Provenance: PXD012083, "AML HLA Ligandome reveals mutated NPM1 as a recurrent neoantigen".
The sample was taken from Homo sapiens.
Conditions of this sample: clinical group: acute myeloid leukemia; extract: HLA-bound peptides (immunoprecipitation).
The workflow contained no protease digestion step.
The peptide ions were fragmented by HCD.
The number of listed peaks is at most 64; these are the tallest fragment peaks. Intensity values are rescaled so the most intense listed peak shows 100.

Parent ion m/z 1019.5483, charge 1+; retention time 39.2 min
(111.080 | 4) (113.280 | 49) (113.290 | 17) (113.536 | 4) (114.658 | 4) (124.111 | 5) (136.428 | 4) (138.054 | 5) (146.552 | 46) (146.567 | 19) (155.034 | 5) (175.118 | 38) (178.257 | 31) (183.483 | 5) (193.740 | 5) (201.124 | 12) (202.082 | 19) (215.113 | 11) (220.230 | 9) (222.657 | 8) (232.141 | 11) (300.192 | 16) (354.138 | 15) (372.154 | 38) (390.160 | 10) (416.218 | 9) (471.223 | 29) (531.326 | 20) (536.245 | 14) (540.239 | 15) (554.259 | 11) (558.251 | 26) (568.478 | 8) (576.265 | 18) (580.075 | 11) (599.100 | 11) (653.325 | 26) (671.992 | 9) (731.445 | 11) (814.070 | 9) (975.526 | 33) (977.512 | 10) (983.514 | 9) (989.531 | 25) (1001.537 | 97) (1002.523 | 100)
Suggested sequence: NSSTVSIVGR 99%
Elemental formula: C41H74N14O16 | Precursor error: +0.3 ppm | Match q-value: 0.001 | Order taken from the database: N1-S2, I7-V8
Peak annotations: 175.118 = y1, 201.124 = internal TV, 202.082 = b2, 232.141 = y2, 300.192 = internal VSI, 390.160 = b4, 471.223 = b5-H2O, 531.326 = y5, 558.251 = b6-H2O, 576.265 = b6, 731.445 = y7, 1001.537 = precursor-H2O, 1002.523 = precursor-NH3